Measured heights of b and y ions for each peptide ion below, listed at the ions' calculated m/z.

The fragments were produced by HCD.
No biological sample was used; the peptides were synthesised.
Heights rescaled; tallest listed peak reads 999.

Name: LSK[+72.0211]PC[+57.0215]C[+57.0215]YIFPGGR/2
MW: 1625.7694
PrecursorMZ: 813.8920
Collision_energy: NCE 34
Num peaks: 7
175.119 684 y1
201.123 127 b2
232.140 61 y2
289.162 51 y3
386.215 999 y4
533.283 814 y5
1513.693 67 y12

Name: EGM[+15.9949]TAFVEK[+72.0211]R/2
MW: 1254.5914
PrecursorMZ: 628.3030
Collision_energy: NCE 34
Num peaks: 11
175.119 188 y1
187.071 36 b2
334.107 87 b3
375.235 269 y2
504.278 310 y3
506.192 12 b5
603.346 455 y4
750.414 999 y5
821.452 449 y6
922.499 410 y7
1126.556 11 y9

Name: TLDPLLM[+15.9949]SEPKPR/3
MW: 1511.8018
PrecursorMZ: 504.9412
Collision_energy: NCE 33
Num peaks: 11
175.119 999 y1
215.139 385 b2
249.163 442 y4²⁺
272.172 115 y2
330.166 112 b3
487.260 278 y8²⁺
497.319 311 y4
592.329 294 y10²⁺
713.394 292 y6
860.429 257 y7
973.514 260 y8

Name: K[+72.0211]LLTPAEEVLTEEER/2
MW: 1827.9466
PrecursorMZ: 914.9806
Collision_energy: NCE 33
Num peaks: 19
175.119 58 y1
304.162 48 y2
314.207 314 b2
427.292 275 b3
433.204 35 y3
528.339 59 b4
562.247 15 y4
651.315 40 y11²⁺
663.294 66 y5
701.838 19 y12²⁺
776.378 70 y6
875.447 65 y7
1004.490 68 y8
1133.532 76 y9
1204.569 63 y10
1301.622 999 y11
1402.670 253 y12
1515.754 222 y13
1628.838 21 y14

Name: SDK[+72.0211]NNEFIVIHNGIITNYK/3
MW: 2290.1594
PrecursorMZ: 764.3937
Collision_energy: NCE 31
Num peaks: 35
147.113 547 y1
203.066 297 b2
263.137 5 y4²⁺
310.176 400 y2
380.659 16 b6²⁺
403.182 980 b3
424.219 357 y3
510.735 6 b8²⁺
517.225 133 b4
525.267 459 y4
530.283 677 y9²⁺
586.825 454 y10²⁺
631.268 55 b5
636.359 531 y11²⁺
638.351 230 y5
685.341 105 b11²⁺
692.901 287 y12²⁺
751.435 59 y6
760.311 73 b6
766.435 293 y13²⁺
808.456 540 y7
830.956 125 y14²⁺
887.978 247 y15²⁺
907.379 37 b7
922.499 423 y8
944.999 304 y16²⁺
991.503 20 b17²⁺
1045.057 48 y17²⁺
1059.558 999 y9
1172.642 390 y10
1271.711 489 y11
1384.795 149 y12
1531.863 50 y13
1766.907 5 b15
1774.949 10 y15

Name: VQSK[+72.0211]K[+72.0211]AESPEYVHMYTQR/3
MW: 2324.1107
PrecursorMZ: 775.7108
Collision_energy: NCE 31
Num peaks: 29
175.119 999 y1
228.134 529 b2
258.145 46 b4²⁺
303.178 222 y2
315.166 317 b3
404.225 36 y3
515.282 135 b4
549.263 292 y8²⁺
567.289 360 y4
662.311 616 y10²⁺
696.338 85 b11²⁺
698.329 576 y5
705.827 496 y11²⁺
745.872 163 b12²⁺
770.348 159 y12²⁺
805.867 212 y13²⁺
835.388 543 y6
879.922 19 b14²⁺
915.478 85 b7
934.456 261 y7
1005.983 28 y15²⁺
1049.499 418 y16²⁺
1097.520 32 y8
1099.563 159 b9
1113.528 24 y17²⁺
1323.615 421 y10
1410.647 31 y11
1539.690 139 y12
1810.843 55 y14

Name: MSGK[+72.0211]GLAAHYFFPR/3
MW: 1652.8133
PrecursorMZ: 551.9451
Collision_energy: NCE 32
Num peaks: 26
175.119 999 y1
219.080 134 b2
267.123 34 b5²⁺
272.172 190 y2
276.101 86 b3
323.665 26 b6²⁺
394.702 20 b8²⁺
419.240 196 y3
433.719 158 y6²⁺
463.232 35 b9²⁺
469.238 106 y7²⁺
504.756 68 y8²⁺
561.298 38 y9²⁺
566.309 268 y4
589.809 534 y10²⁺
646.323 5 b6
689.867 27 y11²⁺
718.378 196 y12²⁺
729.372 405 y5
740.358 20 b13²⁺
761.894 310 y13²⁺
866.431 266 y6
937.468 121 y7
1008.505 203 y8
1121.589 17 y9
1178.611 137 y10

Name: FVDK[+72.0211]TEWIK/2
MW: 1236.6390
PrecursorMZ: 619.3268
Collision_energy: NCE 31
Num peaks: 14
147.113 438 y1
247.144 329 b2
260.197 130 y2
362.171 105 b3
438.745 17 y6²⁺
446.276 276 y3
496.258 62 y7²⁺
545.793 41 y8²⁺
575.319 112 y4
663.335 42 b5
676.366 243 y5
876.483 152 y6
991.509 999 y7
1090.578 124 y8